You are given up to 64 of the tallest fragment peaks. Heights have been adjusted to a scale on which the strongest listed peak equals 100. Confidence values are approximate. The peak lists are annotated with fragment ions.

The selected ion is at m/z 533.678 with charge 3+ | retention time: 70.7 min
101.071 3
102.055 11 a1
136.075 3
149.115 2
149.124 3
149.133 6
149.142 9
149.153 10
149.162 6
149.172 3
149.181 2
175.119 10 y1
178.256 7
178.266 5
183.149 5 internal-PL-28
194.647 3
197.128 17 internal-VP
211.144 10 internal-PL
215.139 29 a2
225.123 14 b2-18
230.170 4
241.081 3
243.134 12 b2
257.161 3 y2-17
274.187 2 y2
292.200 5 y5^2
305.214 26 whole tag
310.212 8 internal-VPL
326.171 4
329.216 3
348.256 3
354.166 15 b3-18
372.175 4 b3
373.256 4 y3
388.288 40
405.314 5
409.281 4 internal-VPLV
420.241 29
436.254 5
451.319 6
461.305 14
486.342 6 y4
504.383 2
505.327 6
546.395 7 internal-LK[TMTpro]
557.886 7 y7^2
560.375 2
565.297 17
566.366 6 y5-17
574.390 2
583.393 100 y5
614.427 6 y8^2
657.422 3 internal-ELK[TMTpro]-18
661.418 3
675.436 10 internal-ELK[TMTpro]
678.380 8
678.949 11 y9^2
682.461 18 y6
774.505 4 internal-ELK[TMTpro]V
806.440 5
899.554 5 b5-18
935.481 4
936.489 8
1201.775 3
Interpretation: ELELK[TMTpro]VPLVVR
Chance of being right: 99%
Calculated mass: 1598.0092 Da | Bond coverage: 9 of 10 | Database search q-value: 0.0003 | Protein match: Succinate--CoA ligase [GDP-forming] subunit beta, mitochondrial (Suclg2, Q9Z2I8) | Precursor neutral mass: 1598.012 Da | Residues whose order the peaks leave open: E1-L2

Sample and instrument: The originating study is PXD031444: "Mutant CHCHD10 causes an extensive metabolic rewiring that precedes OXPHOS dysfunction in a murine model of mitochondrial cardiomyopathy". The biological material was derived from Mus musculus. Conditions of this sample: material: heart. Digestion protease: trypsin. Mass spectrometer Orbitrap Fusion Lumos, fragmentation HCD.